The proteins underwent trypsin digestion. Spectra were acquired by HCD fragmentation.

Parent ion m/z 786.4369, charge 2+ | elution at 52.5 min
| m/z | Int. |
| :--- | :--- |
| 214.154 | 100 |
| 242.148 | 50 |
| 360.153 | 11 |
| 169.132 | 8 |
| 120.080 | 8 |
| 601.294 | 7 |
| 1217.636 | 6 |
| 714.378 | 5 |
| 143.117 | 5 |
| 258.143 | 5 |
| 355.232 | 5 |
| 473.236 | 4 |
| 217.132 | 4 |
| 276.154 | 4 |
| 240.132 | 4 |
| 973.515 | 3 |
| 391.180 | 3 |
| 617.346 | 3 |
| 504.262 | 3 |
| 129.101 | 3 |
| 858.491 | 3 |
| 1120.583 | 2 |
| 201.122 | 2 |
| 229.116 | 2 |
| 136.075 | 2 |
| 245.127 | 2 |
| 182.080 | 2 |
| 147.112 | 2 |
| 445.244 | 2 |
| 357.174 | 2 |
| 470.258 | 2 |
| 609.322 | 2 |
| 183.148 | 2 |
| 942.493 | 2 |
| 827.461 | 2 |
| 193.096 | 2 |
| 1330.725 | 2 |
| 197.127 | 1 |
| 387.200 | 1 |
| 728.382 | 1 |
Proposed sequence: [Carbamidomethyl]-AILPFDLQIIDEK (0.70)
Fragment ions: 120.080 immonium F; 129.101 y1-H2O; 147.112 y1; 201.122 int(DL-CO); 214.154 a2; 217.132 int(PF-CO); 229.116 int(DL); 242.148 b2; 245.127 int(PF); 258.143 y2-H2O; 276.154 y2; 355.232 b3; 357.174 int(DLQ); 360.153 int(PFD); 391.180 y3; 470.258 int(DLQI); 473.236 int(LPFD); 504.262 y4; 601.294 int(PFDLQ); 609.322 y10^2; 617.346 y5; 714.378 b6; 728.382 y6-NH3; 827.461 b7; 858.491 y7; 973.515 y8; 1120.583 y9; 1217.636 y10; 1330.725 y11